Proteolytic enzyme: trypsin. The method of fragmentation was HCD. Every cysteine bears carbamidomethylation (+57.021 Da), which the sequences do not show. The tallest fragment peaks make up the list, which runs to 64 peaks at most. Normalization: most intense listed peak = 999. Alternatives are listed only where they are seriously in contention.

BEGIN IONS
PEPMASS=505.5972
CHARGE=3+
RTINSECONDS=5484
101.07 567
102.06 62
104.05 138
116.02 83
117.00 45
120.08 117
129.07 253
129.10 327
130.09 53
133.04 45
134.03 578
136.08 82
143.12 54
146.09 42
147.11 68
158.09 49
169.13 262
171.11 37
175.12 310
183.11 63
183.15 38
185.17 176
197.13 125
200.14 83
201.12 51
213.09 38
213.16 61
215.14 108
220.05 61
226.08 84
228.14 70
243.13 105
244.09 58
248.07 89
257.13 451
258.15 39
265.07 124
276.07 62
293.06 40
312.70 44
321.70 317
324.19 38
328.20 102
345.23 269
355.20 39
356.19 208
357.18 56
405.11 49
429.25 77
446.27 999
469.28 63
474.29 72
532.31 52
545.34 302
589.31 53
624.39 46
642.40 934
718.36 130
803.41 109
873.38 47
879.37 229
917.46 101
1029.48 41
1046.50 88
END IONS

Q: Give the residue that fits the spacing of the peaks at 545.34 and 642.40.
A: Gap of 97.06 observed, consistent with residue mass 97.05 for proline (P).

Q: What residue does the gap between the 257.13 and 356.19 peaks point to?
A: Gap of 99.06 observed, consistent with residue mass 99.07 for valine (V).

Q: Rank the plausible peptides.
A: GAQVIEN(deam)CPVTGIR (confidence 99%)

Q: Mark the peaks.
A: 101.07 [a2], 102.06 [immonium E], 129.07 [b2], 133.04 [immonium C(cam)], 143.12 [GI-CO internal], 158.09 [y1-NH3], 169.13 [PV-CO internal], 171.11 [GI internal], 175.12 [y1], 183.11 [VT-H2O internal], 185.17 [VI-CO internal], 197.13 [PV internal], 200.14 [QV-CO internal], 201.12 [VT internal], 213.16 [VI internal], 215.14 [IE-CO internal], 228.14 [QV internal], 243.13 [IE internal], 248.07 [N(deam)C-CO internal], 257.13 [b3], 258.15 [VTG internal], 276.07 [N(deam)C internal], 312.70 [y6-H2O 2+], 321.70 [y6 2+], 328.20 [y3-NH3], 345.23 [y3], 355.20 [PVTG internal], 356.19 [b4], 405.11 [EN(deam)C internal], 429.25 [y4-NH3], 446.27 [y4], 469.28 [b5], 545.34 [y5], 624.39 [y6-H2O], 642.40 [y6], 873.38 [b8], 917.46 [y8], 1029.48 [y9-NH3], 1046.50 [y9]

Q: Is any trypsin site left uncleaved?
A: Zero.